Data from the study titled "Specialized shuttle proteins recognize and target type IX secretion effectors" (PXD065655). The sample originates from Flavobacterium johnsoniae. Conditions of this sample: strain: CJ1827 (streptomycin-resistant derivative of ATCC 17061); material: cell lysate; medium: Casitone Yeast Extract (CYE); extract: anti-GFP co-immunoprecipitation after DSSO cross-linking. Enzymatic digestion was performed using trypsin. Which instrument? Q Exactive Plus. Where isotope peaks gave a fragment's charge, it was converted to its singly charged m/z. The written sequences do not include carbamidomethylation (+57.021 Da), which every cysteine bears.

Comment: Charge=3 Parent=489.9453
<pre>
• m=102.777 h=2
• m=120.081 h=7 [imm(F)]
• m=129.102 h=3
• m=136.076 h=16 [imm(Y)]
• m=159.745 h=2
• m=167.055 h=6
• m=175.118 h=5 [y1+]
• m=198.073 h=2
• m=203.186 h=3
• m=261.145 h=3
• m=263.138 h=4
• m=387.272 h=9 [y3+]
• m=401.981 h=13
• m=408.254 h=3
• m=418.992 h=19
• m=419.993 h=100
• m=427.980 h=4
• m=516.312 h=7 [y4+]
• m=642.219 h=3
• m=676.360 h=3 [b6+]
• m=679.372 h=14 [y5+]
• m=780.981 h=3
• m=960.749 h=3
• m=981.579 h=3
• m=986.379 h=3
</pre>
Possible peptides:
1. KFVAETIYEIVR (prob. 0.90)
Theoretical neutral mass: 1466.8133 Da
Cleavages seen: 5 of 11
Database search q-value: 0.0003
Precursor neutral mass: 1466.814 Da